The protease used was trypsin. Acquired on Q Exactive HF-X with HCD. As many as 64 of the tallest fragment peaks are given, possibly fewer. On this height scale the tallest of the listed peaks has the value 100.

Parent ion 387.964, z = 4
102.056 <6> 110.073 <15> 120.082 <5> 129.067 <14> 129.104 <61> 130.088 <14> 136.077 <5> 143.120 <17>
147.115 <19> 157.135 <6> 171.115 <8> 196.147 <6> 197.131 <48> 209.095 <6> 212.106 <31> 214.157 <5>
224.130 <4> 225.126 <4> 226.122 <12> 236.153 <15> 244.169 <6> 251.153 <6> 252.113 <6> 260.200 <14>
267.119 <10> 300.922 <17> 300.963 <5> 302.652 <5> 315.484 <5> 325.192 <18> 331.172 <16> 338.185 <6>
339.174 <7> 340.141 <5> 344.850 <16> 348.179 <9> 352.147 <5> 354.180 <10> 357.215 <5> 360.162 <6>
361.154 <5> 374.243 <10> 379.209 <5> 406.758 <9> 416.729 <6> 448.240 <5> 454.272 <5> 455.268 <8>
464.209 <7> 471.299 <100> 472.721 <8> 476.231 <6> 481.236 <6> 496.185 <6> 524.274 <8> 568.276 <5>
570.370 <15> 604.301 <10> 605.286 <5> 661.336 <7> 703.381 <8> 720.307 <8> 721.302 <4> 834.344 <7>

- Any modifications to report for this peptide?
  No, none.

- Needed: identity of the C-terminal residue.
  Lysine [K].

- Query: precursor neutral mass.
  Taking the proton mass 1.00728 off the m/z and then multiplying by 4 gives 1547.827 Da.

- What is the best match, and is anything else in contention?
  {"QINHEDNKVPNLK": 0.99}

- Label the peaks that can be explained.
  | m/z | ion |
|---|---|
| 102.056 | imm. E |
| 110.073 | imm. H |
| 129.104 | y1-H2O |
| 130.088 | y1-NH3 |
| 147.115 | y1 |
| 214.157 | a2 |
| 225.126 | b2-NH3 |
| 236.153 | y4^2 |
| 260.200 | y2 |
| 302.652 | b5-H2O^2 |
| 325.192 | int(PNL) |
| 338.185 | b3-H2O |
| 339.174 | b3-NH3 |
| 357.215 | y3-NH3 |
| 360.162 | b6-H2O^2 |
| 374.243 | y3 |
| 406.758 | y7^2 |
| 454.272 | y4-NH3 |
| 455.268 | y8-H2O^2 |
| 471.299 | y4 |
| 476.231 | b4-NH3 |
| 481.236 | b8-H2O^2 |
| 496.185 | int(NHED) |
| 570.370 | y5 |
| 720.307 | b6-NH3 |
| 834.344 | b7-NH3 |

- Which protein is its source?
  DNA polymerase III polC-type (KIJ12_08020, A0A9Q3SY34, Leuconostoc gasicomitatum), residues 504 to 516 (not unique: other genes encoding it, 1).

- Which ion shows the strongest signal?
  The m/z 471.299 peak is y4, meaning the last 4 residues (PNLK), charge 1+.